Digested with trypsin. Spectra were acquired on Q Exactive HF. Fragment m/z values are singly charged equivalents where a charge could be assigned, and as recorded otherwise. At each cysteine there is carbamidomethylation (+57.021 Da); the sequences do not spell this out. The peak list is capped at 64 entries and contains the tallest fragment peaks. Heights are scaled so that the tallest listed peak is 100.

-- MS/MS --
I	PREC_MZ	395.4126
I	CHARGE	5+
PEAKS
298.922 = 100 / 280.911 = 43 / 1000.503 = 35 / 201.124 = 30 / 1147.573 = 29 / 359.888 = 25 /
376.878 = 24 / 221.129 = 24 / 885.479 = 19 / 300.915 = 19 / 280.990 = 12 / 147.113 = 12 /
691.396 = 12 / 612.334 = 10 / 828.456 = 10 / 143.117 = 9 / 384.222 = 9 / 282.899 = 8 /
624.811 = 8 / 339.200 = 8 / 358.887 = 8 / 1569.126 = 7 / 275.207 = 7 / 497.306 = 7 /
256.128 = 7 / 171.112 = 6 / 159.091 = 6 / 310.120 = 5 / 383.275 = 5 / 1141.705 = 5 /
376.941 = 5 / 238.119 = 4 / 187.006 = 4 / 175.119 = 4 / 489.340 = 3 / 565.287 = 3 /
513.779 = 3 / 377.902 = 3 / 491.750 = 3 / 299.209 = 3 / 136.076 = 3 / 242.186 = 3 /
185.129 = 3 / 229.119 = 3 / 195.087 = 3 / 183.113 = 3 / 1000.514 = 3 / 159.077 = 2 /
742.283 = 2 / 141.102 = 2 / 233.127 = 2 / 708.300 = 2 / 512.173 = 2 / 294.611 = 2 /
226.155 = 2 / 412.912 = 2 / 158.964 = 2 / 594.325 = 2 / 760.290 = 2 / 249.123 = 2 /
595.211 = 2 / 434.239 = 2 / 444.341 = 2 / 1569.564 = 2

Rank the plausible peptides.
DLKPTGLTFDGHSDTLKK
Match confidence: firm, 99%
Competing matches: nothing close

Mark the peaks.
y1 147.113
a2 201.124
b2 229.119
PTG-H2O internal 238.119
PTG internal 256.128
y2 275.207
b3-H2O 339.200
KPTG internal 384.222
y8-H2O++ 434.239
y4 489.340
y9-H2O++ 491.750
y10-H2O++ 565.287
b6-H2O 594.325
b6 612.334
y11++ 624.811
y6 691.396
y7 828.456
y8 885.479
y9 1000.503
y10 1147.573